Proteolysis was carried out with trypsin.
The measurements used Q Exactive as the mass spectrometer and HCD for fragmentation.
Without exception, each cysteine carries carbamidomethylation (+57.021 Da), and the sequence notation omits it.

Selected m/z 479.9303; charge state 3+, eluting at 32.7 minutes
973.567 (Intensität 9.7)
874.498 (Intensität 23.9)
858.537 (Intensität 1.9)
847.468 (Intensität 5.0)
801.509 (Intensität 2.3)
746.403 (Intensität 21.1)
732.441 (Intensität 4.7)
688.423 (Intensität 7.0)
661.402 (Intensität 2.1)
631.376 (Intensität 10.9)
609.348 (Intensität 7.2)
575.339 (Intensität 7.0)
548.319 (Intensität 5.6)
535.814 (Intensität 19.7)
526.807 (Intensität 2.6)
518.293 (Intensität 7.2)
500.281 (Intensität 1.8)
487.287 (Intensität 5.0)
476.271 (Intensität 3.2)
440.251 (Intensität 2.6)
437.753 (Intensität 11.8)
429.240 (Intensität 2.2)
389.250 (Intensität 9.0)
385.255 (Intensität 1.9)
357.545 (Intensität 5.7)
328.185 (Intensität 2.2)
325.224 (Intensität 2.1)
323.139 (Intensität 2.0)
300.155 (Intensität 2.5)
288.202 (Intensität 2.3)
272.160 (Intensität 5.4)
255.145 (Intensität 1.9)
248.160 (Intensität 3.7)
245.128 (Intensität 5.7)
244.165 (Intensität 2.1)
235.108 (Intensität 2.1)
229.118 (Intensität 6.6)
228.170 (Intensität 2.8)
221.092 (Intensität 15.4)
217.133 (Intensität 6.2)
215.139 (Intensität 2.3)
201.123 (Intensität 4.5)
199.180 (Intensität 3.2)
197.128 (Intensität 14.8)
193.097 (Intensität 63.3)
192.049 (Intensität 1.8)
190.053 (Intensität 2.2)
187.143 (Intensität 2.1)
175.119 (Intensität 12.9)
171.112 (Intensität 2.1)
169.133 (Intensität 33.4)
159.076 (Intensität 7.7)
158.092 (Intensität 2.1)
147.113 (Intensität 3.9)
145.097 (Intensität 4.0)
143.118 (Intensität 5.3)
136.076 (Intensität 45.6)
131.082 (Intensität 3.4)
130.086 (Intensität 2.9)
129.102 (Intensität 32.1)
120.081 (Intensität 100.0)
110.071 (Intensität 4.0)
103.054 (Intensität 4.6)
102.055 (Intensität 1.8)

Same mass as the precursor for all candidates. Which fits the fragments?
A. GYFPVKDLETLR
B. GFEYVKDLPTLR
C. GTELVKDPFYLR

Choose A, GYFPVKDLETLR. Matched fragment ions of the b and y series: 13 for A, 3 for B and 4 for C.

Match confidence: very strong, 99%
Ions assigned:
| m/z | ion |
|---|---|
| 175.119 | y1 |
| 288.202 | y2 |
| 389.250 | y3 |
| 518.293 | y4 |
| 631.376 | y5 |
| 746.403 | y6 |
| 874.498 | y7 |
| 437.753 | y7++ |
| 973.567 | y8 |
| 487.287 | y8++ |
| 535.814 | y9++ |
| 357.545 | y9+++ |
| 609.348 | y10++ |
| 221.092 | b2 |
| 158.092 | y1-NH3 |
| 500.281 | y4-H2O |
| 429.240 | y7-NH3++ |
| 526.807 | y9-H2O++ |
| 193.097 | a2 |
| 169.133 | internal-PV-CO |
| 187.143 | internal-TL-CO |
| 197.128 | internal-PV |
| 201.123 | internal-DL-CO |
| 215.139 | internal-TL |
| 217.133 | internal-FP-CO |
| 228.170 | internal-VK |
| 229.118 | internal-DL |
| 245.128 | internal-FP |
| 325.224 | internal-PVK |
| 440.251 | internal-PVKD |
| 102.055 | E immonium |
| 120.081 | F immonium |
| 136.076 | Y immonium |